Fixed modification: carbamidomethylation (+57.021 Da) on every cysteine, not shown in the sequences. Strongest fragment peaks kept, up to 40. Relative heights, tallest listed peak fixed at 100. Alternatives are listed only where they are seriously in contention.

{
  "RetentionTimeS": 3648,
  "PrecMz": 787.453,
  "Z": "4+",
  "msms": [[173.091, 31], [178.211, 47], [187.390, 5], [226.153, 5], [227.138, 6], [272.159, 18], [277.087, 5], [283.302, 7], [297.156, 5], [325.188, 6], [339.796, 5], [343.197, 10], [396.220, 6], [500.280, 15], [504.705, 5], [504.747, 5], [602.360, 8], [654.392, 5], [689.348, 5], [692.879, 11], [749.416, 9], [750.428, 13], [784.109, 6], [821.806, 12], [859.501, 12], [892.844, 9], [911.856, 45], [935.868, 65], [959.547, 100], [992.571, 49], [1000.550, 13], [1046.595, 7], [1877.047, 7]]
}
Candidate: TAVAAGTLLTRPDVVALIASGGLPKGDALATAR
Estimated probability: 0.90
Monoisotopic mass: 3145.7823 Da
Share of listed intensity explained: 31%
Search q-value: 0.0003
Fragment matches: 173.091 [b2], 272.159 [b3], 325.188 [b4-H2O], 343.197 [b4], 396.220 [b5-H2O], 500.280 [y10^2], 602.360 [y6], 692.879 [y15^2], 749.416 [y16^2], 892.844 [y27^3], 911.856 [y28^3], 1046.595 [y22^2]

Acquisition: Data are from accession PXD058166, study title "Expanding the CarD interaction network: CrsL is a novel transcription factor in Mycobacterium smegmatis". Organism(s): Mycolicibacterium smegmatis. The sample: material: cells; genotype: ApeB-FLAG; treatment: anhydrotetracycline induction; dose: 10 ng/mL anhydrotetracycline; time: stationary phase (24 h); medium: Middlebrook 7H9 with 0.2% glycerol and 0.05% Tween 80; extract: anti-FLAG immunoprecipitation eluate. Digest: trypsin. The measurements used Orbitrap Fusion Lumos as the mass spectrometer and HCD for fragmentation.